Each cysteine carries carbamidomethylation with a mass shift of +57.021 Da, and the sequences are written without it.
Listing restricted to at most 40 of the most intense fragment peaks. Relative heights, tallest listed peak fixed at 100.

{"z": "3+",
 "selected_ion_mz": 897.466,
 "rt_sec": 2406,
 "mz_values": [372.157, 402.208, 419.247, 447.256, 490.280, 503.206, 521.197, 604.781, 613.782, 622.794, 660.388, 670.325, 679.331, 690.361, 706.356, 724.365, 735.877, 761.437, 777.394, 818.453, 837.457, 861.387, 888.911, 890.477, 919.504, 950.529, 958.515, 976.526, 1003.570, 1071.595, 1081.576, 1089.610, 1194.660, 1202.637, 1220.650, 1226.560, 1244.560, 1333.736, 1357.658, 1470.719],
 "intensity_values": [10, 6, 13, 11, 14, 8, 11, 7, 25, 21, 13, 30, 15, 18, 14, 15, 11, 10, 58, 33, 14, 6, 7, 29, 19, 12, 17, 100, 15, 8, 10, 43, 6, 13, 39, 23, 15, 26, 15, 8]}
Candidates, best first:
* EM(ox)LMPKDPNATIIMLGTGTGIAPFR: 60%
* EMLM(ox)PKDPNATIIMLGTGTGIAPFR: 35%
Localization is not certain.
Identified fragments (top candidate):
b3-H2O: 372.157
y3: 419.247
y4: 490.280
b4-H2O: 503.206
b11-H2O^2: 613.782
b11^2: 622.794
y6: 660.388
b12-H2O^2: 670.325
b12^2: 679.331
b13^2: 735.877
y7: 761.437
y8: 818.453
b7: 861.387
y9: 919.504
y10-H2O: 958.515
y10: 976.526
y11-H2O: 1071.595
y11: 1089.610
y12-H2O: 1202.637
y12: 1220.650
b11-H2O: 1226.560
b11: 1244.560
y13: 1333.736
b12: 1357.658

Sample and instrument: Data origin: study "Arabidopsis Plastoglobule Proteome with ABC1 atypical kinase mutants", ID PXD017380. The sample was prepared from Arabidopsis thaliana. The protease used was trypsin. Instrument used: Q Exactive.